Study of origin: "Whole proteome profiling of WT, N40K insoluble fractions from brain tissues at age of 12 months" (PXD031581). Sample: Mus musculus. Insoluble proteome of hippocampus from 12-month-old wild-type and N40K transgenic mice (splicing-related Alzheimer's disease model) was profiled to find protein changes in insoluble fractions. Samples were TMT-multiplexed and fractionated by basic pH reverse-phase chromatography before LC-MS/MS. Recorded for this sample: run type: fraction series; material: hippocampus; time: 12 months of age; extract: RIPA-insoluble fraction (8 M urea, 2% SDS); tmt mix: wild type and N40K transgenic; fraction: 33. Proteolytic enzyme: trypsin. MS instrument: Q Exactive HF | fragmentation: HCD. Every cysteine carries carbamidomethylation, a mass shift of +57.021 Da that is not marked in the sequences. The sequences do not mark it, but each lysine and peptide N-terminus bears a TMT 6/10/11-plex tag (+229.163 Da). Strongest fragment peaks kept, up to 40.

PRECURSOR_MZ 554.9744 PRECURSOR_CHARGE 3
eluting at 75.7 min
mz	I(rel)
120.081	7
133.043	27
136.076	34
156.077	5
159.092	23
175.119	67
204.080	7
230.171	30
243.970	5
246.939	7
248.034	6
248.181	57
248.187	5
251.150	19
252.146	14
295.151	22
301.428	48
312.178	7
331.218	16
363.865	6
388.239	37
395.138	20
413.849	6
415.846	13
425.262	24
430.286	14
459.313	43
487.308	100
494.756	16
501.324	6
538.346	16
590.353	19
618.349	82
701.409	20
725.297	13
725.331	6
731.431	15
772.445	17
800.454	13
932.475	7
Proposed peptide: TGVMICAYLLHR
Match probability: 99%
Competing matches: none found
Elemental formula: C71[13C]4H124N19[15N]O18S2; Precursor mass error: +3.9 ppm; Cleavages seen: 11 of 11
Marked peaks:
- 175.119: y1
- 312.178: y2
- 425.262: y3
- 538.346: y4
- 701.409: y5
- 772.445: y6
- 932.475: y7
- 331.218: b1
- 388.239: b2
- 487.308: b3
- 618.349: b4
- 731.431: b5
- 295.151: y2-NH3
- 459.313: a3
- 590.353: a4
- 251.150: internal LH
- 395.138: internal CAY
- 133.043: imm(C(cam))
- 136.076: imm(Y)
- 230.171: whole tag